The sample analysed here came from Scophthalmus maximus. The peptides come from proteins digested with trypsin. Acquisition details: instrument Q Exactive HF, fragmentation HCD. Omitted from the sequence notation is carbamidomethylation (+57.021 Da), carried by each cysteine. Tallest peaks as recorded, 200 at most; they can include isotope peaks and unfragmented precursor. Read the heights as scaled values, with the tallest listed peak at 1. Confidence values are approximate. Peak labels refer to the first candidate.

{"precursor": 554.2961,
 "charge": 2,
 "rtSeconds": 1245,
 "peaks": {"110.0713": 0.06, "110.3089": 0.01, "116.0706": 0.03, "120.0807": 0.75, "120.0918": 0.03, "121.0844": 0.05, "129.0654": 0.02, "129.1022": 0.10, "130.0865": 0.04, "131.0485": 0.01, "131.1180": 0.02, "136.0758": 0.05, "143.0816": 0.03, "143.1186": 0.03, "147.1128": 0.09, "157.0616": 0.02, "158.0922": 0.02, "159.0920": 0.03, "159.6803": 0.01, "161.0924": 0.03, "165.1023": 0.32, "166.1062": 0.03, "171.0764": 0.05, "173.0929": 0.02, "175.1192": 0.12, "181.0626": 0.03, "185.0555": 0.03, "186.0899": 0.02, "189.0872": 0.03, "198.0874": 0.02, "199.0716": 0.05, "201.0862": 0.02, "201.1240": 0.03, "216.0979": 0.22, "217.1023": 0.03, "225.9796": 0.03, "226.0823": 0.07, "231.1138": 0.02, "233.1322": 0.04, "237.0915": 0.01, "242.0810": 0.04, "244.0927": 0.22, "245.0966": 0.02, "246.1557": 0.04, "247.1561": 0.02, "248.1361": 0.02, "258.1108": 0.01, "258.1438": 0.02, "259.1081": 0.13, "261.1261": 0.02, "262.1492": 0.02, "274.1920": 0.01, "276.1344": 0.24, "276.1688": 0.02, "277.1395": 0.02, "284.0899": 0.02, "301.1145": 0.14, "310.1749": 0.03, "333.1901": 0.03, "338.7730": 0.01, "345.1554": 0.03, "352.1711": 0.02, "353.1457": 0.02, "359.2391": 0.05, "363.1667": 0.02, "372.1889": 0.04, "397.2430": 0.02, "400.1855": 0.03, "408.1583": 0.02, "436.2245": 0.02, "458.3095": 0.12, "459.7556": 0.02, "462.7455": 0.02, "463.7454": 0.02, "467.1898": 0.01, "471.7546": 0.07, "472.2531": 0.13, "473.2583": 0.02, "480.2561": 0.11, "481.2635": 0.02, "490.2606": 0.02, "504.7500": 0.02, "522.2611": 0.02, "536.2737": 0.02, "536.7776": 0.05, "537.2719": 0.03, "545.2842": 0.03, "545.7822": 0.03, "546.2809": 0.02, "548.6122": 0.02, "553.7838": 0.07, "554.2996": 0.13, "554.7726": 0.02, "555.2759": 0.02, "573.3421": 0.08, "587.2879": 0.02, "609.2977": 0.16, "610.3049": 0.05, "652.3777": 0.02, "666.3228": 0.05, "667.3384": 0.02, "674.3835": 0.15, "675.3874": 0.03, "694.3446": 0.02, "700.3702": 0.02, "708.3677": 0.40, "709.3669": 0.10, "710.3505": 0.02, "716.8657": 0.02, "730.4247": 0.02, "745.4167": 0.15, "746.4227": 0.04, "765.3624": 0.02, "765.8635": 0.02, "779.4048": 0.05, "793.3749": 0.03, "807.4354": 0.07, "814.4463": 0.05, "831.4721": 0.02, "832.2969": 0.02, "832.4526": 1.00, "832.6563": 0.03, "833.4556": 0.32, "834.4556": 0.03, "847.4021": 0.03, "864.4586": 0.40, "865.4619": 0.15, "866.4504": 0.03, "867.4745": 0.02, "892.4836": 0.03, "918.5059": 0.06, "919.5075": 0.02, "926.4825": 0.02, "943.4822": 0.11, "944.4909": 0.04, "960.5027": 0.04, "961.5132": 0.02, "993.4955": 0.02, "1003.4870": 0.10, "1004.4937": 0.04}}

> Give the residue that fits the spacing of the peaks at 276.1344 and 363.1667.
The distance between the peaks is 87.0323, which fits the residue mass of serine (S), 87.0320.

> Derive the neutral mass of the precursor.
Result 1106.578 Da; calc: (m/z − 1.00728) × 2.

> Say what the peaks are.
y1 +R: 175.1192
y2 +A: 246.1557
y3 +I: 359.2391
y4 +V: 458.3095
y5 +D: 573.3421
y6 +T: 674.3835
y7 +A: 745.4167
y8 +S: 832.4526
y9 +Q: 960.5027
b2 +FQ: 276.1344
b3 +S: 363.1667
y1-NH3: 158.0922
y8-H2O: 814.4463
y9-NH3: 943.4822
y9-H2O++: 471.7546
b2-NH3: 259.1081
b3-H2O: 345.1554
a2: 248.1361
parent-H2O++: 545.2842
int AT: 173.0929
int QS-H2O: 198.0874
int QS: 216.0979
F immonium: 120.0807
F immonium M+1: 121.0844
int QS M+1: 217.1023
b2 M+1: 277.1395
parent-H2O++ M+1: 545.7822
parent-H2O++ M+2: 546.2809
y6 M+1: 675.3874
y7 M+1: 746.4227
y8 M+1: 833.4556
y8 M+2: 834.4556
y9-NH3 M+1: 944.4909
y9 M+1: 961.5132

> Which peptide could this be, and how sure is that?
FQSATDVIAR
P(correct): 0.99
Probably mixed in: NEGVVEFASR [z=2] - b2 244.0927, y2 262.1492, b3 301.1145, y3 333.1901, b4 400.1855, y4 480.2561, y5 609.2977, y6 708.3677, y7 807.4354, y8 864.4586, y9 993.4955